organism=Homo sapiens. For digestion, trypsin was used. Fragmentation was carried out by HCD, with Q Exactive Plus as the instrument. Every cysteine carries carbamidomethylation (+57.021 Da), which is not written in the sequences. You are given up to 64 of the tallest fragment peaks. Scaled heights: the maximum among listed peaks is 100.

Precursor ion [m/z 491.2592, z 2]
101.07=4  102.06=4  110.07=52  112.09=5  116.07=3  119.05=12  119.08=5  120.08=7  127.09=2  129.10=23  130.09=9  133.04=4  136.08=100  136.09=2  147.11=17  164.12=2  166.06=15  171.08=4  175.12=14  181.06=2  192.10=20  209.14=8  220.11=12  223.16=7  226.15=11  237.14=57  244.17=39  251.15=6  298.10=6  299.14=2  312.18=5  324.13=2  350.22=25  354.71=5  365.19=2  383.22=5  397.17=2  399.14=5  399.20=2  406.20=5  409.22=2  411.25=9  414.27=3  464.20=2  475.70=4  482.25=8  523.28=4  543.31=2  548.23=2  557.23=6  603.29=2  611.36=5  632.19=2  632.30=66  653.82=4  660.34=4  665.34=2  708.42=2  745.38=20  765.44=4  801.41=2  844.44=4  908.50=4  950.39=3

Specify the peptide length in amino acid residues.
9 residues.

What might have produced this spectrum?
VHIPESSGR (0.98)

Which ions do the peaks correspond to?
{"y1": 175.12, "y4": 406.20, "y6": 632.30, "y7": 745.38, "b2": 237.14, "b3": 350.22, "a2": 209.14, "precursor-H2O++": 482.25, "Imm-E": 102.06, "Imm-H": 110.07, "Imm-R-NH3": 112.09}

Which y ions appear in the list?
y1, y4, y6 and y7.